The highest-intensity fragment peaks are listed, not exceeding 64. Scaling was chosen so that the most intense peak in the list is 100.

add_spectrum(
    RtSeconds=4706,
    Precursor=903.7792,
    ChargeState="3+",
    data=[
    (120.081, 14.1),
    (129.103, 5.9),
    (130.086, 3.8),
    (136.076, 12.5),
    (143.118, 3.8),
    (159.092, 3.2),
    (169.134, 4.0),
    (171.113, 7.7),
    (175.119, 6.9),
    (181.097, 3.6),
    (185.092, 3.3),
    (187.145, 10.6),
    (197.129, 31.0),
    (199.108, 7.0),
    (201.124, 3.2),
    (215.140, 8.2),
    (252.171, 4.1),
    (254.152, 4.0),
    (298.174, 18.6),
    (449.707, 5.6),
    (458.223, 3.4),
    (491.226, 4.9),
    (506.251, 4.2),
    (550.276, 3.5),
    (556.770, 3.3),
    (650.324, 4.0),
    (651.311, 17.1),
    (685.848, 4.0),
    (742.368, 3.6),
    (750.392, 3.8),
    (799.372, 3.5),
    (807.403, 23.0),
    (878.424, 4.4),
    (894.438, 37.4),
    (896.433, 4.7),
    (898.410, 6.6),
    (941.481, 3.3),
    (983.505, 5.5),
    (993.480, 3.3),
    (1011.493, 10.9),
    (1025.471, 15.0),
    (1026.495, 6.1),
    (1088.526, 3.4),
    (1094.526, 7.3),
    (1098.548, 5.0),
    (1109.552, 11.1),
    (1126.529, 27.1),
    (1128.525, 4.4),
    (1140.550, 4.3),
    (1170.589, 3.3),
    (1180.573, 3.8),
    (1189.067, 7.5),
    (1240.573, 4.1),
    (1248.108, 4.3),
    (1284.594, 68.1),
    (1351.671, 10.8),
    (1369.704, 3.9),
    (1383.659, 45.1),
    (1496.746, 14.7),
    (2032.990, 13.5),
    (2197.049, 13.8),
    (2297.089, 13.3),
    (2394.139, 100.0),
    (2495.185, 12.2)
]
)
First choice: no reliable match

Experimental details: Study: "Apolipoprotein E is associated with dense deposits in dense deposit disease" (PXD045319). Sample source (organism): Homo sapiens. Protein cleavage by trypsin.